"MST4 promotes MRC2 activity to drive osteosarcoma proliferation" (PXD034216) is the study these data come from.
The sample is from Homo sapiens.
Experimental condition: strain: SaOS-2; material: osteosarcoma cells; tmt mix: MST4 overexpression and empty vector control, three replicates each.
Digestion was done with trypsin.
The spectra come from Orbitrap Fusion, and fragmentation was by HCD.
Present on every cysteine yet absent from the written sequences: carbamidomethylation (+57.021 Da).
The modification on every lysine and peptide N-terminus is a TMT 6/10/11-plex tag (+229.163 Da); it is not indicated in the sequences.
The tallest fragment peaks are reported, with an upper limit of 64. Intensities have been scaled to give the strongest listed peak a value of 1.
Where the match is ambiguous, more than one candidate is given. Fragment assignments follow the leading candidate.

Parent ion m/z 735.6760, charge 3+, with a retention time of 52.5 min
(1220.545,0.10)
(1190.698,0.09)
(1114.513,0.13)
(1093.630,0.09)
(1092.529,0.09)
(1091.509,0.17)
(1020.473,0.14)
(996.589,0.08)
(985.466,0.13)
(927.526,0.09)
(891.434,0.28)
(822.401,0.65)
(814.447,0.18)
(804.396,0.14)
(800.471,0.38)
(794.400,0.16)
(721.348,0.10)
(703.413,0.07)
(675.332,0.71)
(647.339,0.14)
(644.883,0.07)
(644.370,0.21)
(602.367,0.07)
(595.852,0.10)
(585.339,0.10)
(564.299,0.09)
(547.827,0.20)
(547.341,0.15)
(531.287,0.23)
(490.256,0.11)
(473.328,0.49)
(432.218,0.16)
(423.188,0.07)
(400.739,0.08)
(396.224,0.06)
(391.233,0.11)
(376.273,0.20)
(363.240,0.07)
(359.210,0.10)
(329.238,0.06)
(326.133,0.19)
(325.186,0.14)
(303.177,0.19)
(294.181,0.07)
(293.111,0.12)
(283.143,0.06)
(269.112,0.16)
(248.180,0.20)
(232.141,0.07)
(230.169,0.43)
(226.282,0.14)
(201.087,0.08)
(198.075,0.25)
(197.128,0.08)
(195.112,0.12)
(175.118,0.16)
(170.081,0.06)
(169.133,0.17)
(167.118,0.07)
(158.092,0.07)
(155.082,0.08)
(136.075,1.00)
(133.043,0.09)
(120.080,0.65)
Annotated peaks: 120.08 Imm-F, 133.04 Imm-C(cam), 136.08 Imm-Y, 158.09 y1-NH3, 175.12 y1, 201.09 EA internal, 230.17 cleaved tag, 232.14 y2, 293.11 YE internal, 303.18 y3, 359.21 b1, 432.22 y4, 490.26 b2, 531.29 y5, 644.37 y6, 647.34 a4, 675.33 b4, 794.40 a5, 804.40 y7, 822.40 b5, 891.43 y8, 985.47 b6, 1020.47 y9, 1091.51 y10, 1114.51 b7, 1220.55 y11
Likeliest peptide: EMGQFYEAESCLVEAGR
Chance of being right: 99%
Mods: only the fixed ones | Chemical formula: C91[13C]4H146N23[15N]O32S2 | Theoretical neutral mass: 2204.0081 Da | Backbone bonds with an ion: 15 of 16 | From protein: Up-regulator of cell proliferation (URGCP, Q8TCY9) | Protein positions: 619-635 | Observed mass: 2204.006 Da